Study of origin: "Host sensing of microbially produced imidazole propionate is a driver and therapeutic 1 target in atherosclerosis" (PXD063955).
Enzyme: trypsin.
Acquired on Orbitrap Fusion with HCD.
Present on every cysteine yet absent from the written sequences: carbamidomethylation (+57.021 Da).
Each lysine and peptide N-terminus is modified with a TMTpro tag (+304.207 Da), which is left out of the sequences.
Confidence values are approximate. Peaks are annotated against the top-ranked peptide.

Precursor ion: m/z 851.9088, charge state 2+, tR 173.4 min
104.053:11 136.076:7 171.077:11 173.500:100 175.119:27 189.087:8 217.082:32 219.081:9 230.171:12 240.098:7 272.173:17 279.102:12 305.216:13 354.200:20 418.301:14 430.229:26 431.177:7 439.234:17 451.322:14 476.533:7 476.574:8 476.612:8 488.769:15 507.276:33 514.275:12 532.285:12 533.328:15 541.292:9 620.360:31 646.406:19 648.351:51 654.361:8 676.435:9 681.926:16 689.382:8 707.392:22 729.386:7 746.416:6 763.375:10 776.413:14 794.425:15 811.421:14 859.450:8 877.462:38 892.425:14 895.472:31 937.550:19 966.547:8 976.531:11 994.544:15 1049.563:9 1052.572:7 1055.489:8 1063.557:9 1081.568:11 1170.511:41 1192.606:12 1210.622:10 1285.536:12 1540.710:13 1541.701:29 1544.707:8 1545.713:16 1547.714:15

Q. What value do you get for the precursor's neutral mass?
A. Taking the proton mass 1.00728 off the m/z and then multiplying by 2 gives 1701.803 Da.

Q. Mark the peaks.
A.
- y2 +ME, 279.102
- b2 +SD, 507.276
- b3 +I, 620.360
- b4 +S, 707.392
- b5 +S, 794.425
- b6 +T, 895.472
- b7 +V, 994.544
- b8 +S, 1081.568
- b9 +E, 1210.622
- b4-H2O, 689.382
- b5-H2O, 776.413
- b6-H2O, 877.462
- b7-H2O, 976.531
- b8-H2O, 1063.557
- b9-H2O, 1192.606
- a7, 966.547
- int. SEVD, 431.177
- imm. M, 104.053
- cleaved tag, 305.216

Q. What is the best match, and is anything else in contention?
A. SDISSTVSEVDME
Posterior probability: 99%

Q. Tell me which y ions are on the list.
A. y2.